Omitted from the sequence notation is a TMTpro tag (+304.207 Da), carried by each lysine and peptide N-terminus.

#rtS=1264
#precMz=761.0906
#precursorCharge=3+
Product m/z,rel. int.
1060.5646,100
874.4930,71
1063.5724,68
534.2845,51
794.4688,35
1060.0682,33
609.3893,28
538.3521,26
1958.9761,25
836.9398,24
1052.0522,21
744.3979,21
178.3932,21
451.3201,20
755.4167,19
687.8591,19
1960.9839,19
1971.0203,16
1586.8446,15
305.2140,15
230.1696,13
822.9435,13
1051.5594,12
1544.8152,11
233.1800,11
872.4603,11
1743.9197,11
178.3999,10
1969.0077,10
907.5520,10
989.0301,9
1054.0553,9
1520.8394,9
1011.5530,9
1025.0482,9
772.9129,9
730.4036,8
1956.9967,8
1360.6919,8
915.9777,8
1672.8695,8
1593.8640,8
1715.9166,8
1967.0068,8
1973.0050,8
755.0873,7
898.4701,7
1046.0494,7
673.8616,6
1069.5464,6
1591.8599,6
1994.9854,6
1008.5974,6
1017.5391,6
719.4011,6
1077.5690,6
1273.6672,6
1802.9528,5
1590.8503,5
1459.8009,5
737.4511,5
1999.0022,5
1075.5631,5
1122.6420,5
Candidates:
#1 NDARPGLMNTLGQASK, very high, 99%
PTMs: only the fixed ones
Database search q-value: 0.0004
Protein match: Protein MUM2 (MUM2, P38236)
Protein's organism: Saccharomyces cerevisiae
Order not shown by the fragments: N1-D2, A3-R4, P5-M8
Fragment ions: 305.2140 (intact tag) | 451.3201 (y1) | 534.2845 (b2) | 538.3521 (y2) | 609.3893 (y3) | 687.8591 (b10^2) | 737.4511 (y4) | 744.3979 (b11^2) | 755.0873 (parent-H2O^3) | 755.4167 (parent-NH3^3) | 772.9129 (b12^2) | 794.4688 (y5) | 836.9398 (b13^2) | 872.4603 (b14^2) | 874.4930 (y14^2) | 898.4701 (b6-NH3) | 907.5520 (y6) | 915.9777 (b15^2) | 1008.5974 (y7) | 1011.5530 (b7-NH3) | 1122.6420 (y8) | 1273.6672 (b9) | 1520.8394 (y12) | 1544.8152 (b12) | 1672.8695 (b13) | 1715.9166 (a14) | 1743.9197 (b14)

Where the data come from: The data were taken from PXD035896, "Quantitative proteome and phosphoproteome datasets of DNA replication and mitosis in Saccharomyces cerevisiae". Sample organism: Saccharomyces cerevisiae. Sample details: strain: W303; material: cells; genotype: wild type; medium: YEPD (yeast extract, peptone, glucose); method: TMT isobaric labelling. Digested with trypsin. Fragmentation method: HCD.